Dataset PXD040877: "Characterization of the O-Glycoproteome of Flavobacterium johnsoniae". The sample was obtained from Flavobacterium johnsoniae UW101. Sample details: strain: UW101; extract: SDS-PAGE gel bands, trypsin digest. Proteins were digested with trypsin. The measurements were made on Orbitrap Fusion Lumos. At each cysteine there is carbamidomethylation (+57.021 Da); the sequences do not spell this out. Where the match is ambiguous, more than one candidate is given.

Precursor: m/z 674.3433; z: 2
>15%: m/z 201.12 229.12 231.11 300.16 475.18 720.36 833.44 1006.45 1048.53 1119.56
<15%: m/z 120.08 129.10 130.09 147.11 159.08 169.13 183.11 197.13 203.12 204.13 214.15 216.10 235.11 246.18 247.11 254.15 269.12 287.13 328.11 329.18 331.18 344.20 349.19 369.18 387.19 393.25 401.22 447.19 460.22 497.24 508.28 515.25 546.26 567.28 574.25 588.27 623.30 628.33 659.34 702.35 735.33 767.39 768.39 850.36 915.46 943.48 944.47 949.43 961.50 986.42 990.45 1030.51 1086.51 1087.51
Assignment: DLASQIPDDFVK
How sure: 99%
Chemical formula: C60H94N14O21
Mass error: +0.2 ppm
Explained intensity: 69%
Backbone bonds with an ion: 10 of 11
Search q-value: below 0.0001
Species: Flavobacterium johnsoniae
Peak labels:
720.36,y(6)
201.12,a(2)
229.12,b(2)
833.44,y(7)
1048.53,y(9)
300.16,b(3)
475.18,int(PDDF)
574.25,int(PDDFV)
328.11,int(PDD)
216.10,int(SQ)
508.28,y(4)
120.08,imm(F)
393.25,y(3)
944.47,y(8)-NH3
287.13,int(ASQ)
147.11,y(1)
497.24,b(5)-H2O
129.10,y(1)-H2O
269.12,int(ASQ-H2O)
961.50,y(8)
369.18,b(4)-H2O
387.19,b(4)
159.08,int(AS)
515.25,b(5)
943.48,y(8)-H2O
623.30,y(5)
702.35,y(6)-H2O
246.18,y(2)
329.18,int(SQI)
628.33,b(6)
130.09,y(1)-NH3